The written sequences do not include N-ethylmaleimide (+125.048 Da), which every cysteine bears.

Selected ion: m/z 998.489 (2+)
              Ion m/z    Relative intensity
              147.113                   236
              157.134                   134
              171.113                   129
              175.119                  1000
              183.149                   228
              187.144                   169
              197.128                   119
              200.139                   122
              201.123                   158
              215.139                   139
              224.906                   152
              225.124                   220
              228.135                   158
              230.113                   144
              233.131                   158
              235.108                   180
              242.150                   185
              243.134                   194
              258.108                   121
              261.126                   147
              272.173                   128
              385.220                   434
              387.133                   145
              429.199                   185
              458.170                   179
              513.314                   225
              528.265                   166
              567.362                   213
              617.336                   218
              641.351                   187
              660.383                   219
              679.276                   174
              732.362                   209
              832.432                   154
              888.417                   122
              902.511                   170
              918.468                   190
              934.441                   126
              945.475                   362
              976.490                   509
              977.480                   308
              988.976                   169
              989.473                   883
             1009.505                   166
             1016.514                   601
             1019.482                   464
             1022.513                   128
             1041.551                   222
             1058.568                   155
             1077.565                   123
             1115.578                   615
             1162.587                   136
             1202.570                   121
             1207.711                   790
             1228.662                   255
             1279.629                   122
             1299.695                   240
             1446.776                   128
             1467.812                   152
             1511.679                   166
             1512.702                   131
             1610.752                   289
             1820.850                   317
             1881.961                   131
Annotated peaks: 175.119 = y1 +R, 617.336 = y7, 732.362 = y8 +D, 945.475 = y10 +NV, 1016.514 = y11 +A, 1115.578 = y12 +V, 1228.662 = y13 +L, 1299.695 = y14 +A, 1446.776 = y15 +F, 235.108 = b2 +SF, 385.220 = y4-NH3, 641.351 = y14-H2O++, 679.276 = b6-H2O, 228.135 = int. GGL
First choice: SFEADFALVANVDGASGGLR
Confidence: 0.99
PTMs: none; Theoretical neutral mass: 1994.9698 Da; Bonds covered: 10 of 19; Source protein: Dynein heavy chain, cytoplasmic (Dhc64C, P37276); Protein positions: 4261-4280; Species: Drosophila melanogaster; Neutral mass: 1994.963 Da

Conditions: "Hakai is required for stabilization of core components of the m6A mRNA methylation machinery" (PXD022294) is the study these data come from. Origin (species): Drosophila melanogaster. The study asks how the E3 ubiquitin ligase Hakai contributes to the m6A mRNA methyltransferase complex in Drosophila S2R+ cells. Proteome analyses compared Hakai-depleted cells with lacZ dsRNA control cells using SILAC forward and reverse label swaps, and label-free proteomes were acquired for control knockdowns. Conditions of this sample: strain: S2R+; material: cells; genotype: control knockdown (lacZ dsRNA). Proteolysis: trypsin. Spectra from Q Exactive Plus, fragmentation method HCD.